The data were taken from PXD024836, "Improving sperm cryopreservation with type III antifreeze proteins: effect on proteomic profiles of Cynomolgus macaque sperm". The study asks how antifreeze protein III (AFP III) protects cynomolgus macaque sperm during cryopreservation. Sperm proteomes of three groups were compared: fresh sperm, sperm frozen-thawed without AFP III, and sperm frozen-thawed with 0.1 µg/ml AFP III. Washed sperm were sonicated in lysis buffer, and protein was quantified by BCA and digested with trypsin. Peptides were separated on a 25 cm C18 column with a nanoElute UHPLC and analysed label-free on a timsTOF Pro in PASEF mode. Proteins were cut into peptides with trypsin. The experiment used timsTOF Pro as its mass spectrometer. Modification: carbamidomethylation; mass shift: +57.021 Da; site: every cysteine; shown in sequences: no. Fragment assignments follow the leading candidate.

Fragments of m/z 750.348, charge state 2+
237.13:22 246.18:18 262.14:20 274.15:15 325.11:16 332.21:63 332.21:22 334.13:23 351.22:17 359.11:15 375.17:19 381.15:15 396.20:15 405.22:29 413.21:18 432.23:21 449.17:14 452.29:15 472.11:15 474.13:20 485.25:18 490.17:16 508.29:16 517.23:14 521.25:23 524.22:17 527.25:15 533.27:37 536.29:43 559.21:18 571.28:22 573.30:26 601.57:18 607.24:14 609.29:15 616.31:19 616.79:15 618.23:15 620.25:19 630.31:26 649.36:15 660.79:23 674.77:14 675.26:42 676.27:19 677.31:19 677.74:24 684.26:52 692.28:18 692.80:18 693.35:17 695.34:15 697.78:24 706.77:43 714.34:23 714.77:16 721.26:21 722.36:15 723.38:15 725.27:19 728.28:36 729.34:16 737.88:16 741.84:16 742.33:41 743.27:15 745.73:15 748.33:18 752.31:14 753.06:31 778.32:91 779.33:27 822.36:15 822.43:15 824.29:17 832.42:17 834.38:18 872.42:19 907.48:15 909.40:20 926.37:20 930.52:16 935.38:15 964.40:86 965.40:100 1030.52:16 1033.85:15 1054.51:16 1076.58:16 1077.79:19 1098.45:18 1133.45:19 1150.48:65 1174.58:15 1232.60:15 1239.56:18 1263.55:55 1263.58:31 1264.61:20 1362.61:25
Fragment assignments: 237.13 -> b2; 262.14 -> y2; 332.21 -> b3-18; 381.15 -> y7-17^2+; 517.23 -> y5-18; 536.29 -> b4; 722.36 -> b5; 741.84 -> precursor-17^2+; 778.32 -> y7; 964.40 -> y8; 965.40 -> y8 isotope; 1133.45 -> y9-17; 1150.48 -> y9; 1263.58 -> y10; 1362.61 -> y11
Peptide: HVLWWNESADSR
Chance of being right: 85%
Runners-up: -
Mods: none | Elemental formula: C67H94N20O20 | Share of listed intensity explained: 27% | Bonds covered: 6 of 11